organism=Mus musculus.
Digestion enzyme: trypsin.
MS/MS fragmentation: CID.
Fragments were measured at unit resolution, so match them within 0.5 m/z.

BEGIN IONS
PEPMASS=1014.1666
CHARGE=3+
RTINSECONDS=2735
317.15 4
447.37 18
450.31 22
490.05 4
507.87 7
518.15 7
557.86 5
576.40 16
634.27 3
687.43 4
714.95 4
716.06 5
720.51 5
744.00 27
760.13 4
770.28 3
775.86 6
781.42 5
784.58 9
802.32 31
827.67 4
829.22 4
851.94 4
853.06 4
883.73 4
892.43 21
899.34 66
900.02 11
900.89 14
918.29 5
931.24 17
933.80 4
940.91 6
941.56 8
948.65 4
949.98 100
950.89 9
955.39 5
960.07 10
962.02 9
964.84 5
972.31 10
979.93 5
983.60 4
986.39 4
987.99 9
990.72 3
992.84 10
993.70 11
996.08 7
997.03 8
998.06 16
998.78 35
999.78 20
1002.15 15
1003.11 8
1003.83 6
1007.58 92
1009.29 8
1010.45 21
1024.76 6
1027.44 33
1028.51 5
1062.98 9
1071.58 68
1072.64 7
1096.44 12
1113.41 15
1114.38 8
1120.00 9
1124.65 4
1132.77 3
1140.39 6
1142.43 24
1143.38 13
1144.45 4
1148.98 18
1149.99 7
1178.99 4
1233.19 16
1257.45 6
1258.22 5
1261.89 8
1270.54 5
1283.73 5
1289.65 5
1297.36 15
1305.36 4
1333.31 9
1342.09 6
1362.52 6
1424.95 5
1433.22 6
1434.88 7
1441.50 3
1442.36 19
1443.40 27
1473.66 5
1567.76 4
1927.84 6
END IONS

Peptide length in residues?
23 residues.

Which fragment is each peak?
949.98  b15++
1007.58  b16++
1071.58  b17++
899.34  y6
998.78  b16-NH3++ or b16-H2O++
1027.44  y7
802.32  y5
1142.43  y8
450.31  y6++
892.43  b14++
1010.45  y7-NH3
1148.98  y18++
447.37  y2
1233.19  b20++
576.40  y3
1113.41  b8
1297.36  b21++
1143.38  y8 isotope
1096.44  b8-NH3
784.58  b12++
1120.00  b18++
1062.98  b17-NH3++ or b17-H2O++
1333.31  b22++
1114.38  b8 isotope
1261.89  y20++
518.15  b3
1362.52  y22++
940.91  b15-H2O++
1927.84  y15
1257.45  y9
1028.51  y7 isotope
955.39  y15-H2O++
1473.66  y11
986.39  a7
1567.76  b12
317.15  b1

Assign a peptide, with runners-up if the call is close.
(tmt)-SNSPENRVPTQQSEDDQPPEEAK(tmt)
Reliability: high
Other candidates: nothing close